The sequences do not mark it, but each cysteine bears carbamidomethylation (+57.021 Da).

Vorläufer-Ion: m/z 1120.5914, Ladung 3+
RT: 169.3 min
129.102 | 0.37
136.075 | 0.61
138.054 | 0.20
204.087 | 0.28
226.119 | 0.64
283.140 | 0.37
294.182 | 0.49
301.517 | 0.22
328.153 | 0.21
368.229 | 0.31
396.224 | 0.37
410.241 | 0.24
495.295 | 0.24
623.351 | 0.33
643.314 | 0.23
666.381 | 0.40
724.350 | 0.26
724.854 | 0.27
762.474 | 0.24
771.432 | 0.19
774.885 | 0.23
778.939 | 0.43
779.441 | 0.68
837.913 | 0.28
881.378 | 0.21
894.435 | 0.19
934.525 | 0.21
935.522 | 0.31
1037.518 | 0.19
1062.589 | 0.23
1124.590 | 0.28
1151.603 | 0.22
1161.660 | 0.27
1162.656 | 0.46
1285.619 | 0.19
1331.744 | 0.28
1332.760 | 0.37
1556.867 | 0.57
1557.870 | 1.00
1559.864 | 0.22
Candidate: KPLPTEPPYTCYVGSLPQGIVQGDLELIFK (confidence 90%)
Mods: only the fixed ones
Molecular formula: C156H243N35O45S
Calculated monoisotopic mass: 3358.7523 Da
Intensity explained: 61%
Bond coverage: 10 of 29
Assignments: 294.182 = y2 +FK | 762.474 = y6 | 934.525 = y8 +GD | 1062.589 = y9 +Q | 1161.660 = y10 +V | 1331.744 = y12 +GI | 1556.867 = y14 +PQ | 778.939 = y14 2+ | 666.381 = b6 | 1124.590 = b10 | 724.350 = b12 2+ +CY | 129.102 = y1-H2O | 283.140 = internal-PQG | 328.153 = internal-PTE | 396.224 = internal-LPQG | 495.295 = internal-PQGIV | 623.351 = internal-PQGIVQ | 136.075 = imm. Y | 724.854 = b12 2+ iso1 | 779.441 = y14 2+ iso1 | 1557.870 = y14 iso1

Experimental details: organism=Dreissena rostriformis bugensis. Recorded for this sample: material: digestive gland. Proteins were proteolysed with trypsin. What were the spectra measured on? Q Exactive HF-X.